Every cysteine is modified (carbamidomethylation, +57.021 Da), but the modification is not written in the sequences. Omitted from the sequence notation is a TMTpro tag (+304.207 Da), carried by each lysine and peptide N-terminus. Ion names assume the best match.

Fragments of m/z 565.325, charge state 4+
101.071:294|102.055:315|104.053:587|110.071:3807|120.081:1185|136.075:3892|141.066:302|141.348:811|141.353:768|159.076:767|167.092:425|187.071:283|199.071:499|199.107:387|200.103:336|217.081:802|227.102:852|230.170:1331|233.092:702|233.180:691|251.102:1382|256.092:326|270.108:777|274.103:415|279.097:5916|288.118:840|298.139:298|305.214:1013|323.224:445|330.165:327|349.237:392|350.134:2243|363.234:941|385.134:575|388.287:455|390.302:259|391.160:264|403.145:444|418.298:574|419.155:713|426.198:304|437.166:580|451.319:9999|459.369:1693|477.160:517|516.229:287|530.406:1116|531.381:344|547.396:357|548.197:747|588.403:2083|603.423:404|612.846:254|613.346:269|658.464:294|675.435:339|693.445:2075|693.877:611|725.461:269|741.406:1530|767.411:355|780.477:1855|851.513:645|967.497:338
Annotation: y1 +K (451.319), y9++ (693.877), y10++ +F (767.411), b1 +I (418.298), b2 +I (531.381), b3 +G (588.403), b4 +H (725.461), b4++ (363.234), a1 (390.302), imm(Q) (101.071), imm(M) (104.053), imm(H) (110.071), imm(F) (120.081), imm(Y) (136.075), intact tag (305.214)
Leading candidate: IIGHFYASQMAQRK
Estimated confidence: 90%
Formula: C90[13C]14H166N24[15N]4O25S | Monoisotopic mass: 2257.2651 Da | Share of listed intensity explained: 40% | Backbone bonds with an ion: 6 of 13 | From protein: Insulin-like growth factor 2 mRNA-binding protein 1 (IGF2BP1, Q9NZI8) | Position in protein: 539-552 | Taxon: Homo sapiens | Precursor neutral mass: 2257.271 Da | Residues the ladder does not order: Y6-R13

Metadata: Organism: Homo sapiens. Recorded for this sample: run type: fraction series; extract: whole proteome (no phospho-enrichment); tmt channels: vehicle (DMSO) or ALK inhibitor (AL1), monoculture or coculture with fibroblasts, 4 replicates each; fraction: 11. The protease used was trypsin. Instrument used: Q Exactive. Fragmentation used: HCD.